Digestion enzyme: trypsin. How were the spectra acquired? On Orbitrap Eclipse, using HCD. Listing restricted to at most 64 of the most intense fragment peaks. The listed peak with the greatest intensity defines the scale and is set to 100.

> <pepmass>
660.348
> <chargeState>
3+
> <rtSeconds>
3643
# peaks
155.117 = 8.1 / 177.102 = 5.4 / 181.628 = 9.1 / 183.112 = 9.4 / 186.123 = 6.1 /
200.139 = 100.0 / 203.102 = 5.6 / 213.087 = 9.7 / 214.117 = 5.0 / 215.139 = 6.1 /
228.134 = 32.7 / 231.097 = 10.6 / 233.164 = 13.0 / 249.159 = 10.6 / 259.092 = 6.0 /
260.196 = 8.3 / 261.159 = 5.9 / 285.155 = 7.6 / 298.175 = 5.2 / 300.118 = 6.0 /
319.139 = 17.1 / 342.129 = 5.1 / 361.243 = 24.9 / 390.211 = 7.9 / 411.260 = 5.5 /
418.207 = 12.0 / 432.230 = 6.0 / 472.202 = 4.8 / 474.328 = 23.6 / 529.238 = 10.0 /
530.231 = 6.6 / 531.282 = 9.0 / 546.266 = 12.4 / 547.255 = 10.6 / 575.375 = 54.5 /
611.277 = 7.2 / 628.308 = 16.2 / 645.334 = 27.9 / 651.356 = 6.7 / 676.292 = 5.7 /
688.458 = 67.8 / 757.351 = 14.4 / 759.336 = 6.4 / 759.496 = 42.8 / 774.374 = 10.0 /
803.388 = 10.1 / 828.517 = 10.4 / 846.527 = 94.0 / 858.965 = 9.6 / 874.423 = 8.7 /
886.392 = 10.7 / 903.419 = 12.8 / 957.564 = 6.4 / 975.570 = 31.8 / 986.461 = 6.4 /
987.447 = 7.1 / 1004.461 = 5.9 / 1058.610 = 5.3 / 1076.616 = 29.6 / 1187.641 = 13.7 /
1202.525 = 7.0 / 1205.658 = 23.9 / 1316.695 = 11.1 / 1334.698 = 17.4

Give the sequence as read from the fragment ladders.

From precursor m/z 660.348 and charge 3+, the neutral mass comes to 1978.022 Da.

y series, C-terminal end first, starting from the mass of water plus a proton (19.018):
y2 260.196: +241.178 = a gap that may be K + L/I (this step gives no order)
y3 361.243: +101.047 = T
y4 474.328: +113.085 = L/I
y5 575.375: +101.047 = T
y6 688.458: +113.083 = L/I
y7 759.496: +71.038 = A
y8 846.527: +87.031 = S
y9 975.570: +129.043 = E
y10 1076.616: +101.046 = T
y11 1205.658: +129.042 = E
y12 1334.698: +129.040 = E
Taking the last y ion from MH+ leaves 644.33 = residues left unassigned

The b series goes from the N-terminus, and its starting value is a proton (1.007):
b2 228.134: +227.127 = a gap that may be A + R, or L/I + N, or Q + V (this step gives no order)
b3 285.155: +57.021 = G
b5 546.266: +261.111 = a gap that may be F + N (this step gives no order)
b6 645.334: +99.068 = V
b7 774.374: +129.040 = E
b8 903.419: +129.045 = E
b9 1004.461: +101.042 = T

That gives {227.127}G{261.111}VEETESALTLT{241.178}; these steps do not settle the rest. L stands for leucine or isoleucine, which have the same mass.

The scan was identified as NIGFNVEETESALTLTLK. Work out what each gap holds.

227.127: NI, 227.127 by calculation
261.111: FN, 261.111 by calculation
241.178: LK, 241.179 by calculation
The whole peptide comes to 1978.026 Da, against 1978.022 measured.

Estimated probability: 99%
Ion assignments:
| m/z | ion |
|---|---|
| 200.139 | a2+ |
| 846.527 | y8+ |
| 688.458 | y6+ |
| 575.375 | y5+ |
| 759.496 | y7+ |
| 228.134 | b2+ |
| 975.570 | y9+ |
| 1076.616 | y10+ |
| 645.334 | b6+ |
| 361.243 | y3+ |
| 1205.658 | y11+ |
| 474.328 | y4+ |
| 1334.698 | y12+ |
| 319.139 | GFN internal |
| 628.308 | b6-NH3+ |
| 757.351 | b7-NH3+ |
| 1187.641 | y11-H2O+ |
| 903.419 | b8+ |
| 546.266 | b5+ |
| 418.207 | GFNV internal |
| 1316.695 | y12-H2O+ |
| 886.392 | b8-NH3+ |
| 231.097 | ET internal |
| 828.517 | y8-H2O+ |
| 529.238 | b5-NH3+ |
| 774.374 | b7+ |
| 213.087 | ET-H2O internal |
| 260.196 | y2+ |
| 285.155 | b3+ |
| 987.447 | b9-NH3+ |
| 1202.525 | b11-H2O+ |
| 957.564 | y9-H2O+ |
| 986.461 | b9-H2O+ |
| 215.139 | LT internal |
| 186.123 | NV-CO internal |
| 259.092 | EE internal |
| 1004.461 | b9+ |
| 203.102 | ET-CO internal |
| 1058.610 | y10-H2O+ |
| 214.117 | NV internal |
| 472.202 | NVEE internal |